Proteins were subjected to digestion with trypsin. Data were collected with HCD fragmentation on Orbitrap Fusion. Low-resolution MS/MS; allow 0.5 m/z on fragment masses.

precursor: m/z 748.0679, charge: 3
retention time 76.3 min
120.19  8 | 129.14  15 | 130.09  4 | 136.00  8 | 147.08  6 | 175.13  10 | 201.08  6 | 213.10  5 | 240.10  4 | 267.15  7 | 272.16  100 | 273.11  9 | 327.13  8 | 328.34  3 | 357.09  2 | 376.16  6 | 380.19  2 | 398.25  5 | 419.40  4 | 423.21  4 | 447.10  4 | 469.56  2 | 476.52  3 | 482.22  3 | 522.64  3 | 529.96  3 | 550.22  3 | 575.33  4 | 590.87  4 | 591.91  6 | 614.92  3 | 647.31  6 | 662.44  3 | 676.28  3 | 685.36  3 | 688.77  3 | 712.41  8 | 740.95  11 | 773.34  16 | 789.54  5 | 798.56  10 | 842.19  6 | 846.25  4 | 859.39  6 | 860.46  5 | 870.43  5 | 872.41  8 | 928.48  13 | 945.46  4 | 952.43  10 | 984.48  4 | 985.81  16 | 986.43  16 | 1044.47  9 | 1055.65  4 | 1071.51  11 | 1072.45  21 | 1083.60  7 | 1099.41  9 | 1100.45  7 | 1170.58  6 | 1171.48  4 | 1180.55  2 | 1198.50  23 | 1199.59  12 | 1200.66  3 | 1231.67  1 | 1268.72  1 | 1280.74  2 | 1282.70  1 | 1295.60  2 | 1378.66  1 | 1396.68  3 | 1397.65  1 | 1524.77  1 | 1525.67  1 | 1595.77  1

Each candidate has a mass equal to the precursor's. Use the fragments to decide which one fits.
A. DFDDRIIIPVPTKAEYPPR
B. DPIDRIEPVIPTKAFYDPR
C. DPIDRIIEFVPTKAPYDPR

(C)
Count the b and y ions that match: 6 for A, 7 for B and 19 for C.

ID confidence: 99%
Fragment assignments: 175.13: y1+ | 272.16: y2+ | 647.31: y5+ | 846.25: y7+ | 1044.47: y9+ | 522.64: y9++ | 213.10: b2+ | 952.43: b8+ | 1099.41: b9+ | 1198.50: b10+ | 1295.60: b11+ | 1396.68: b12+ | 1524.77: b13+ | 1595.77: b14+ | 798.56: b14++ | 928.48: b16++ | 986.43: b17++ | 423.21: b4-H2O+ | 1180.55: b10-H2O+ | 590.87: b10-H2O++ | 789.54: b14-H2O++ | 120.19: F immonium | 136.00: Y immonium | 1100.45: b9+ 13C | 1199.59: b10+ 13C | 1397.65: b12+ 13C | 1525.67: b13+ 13C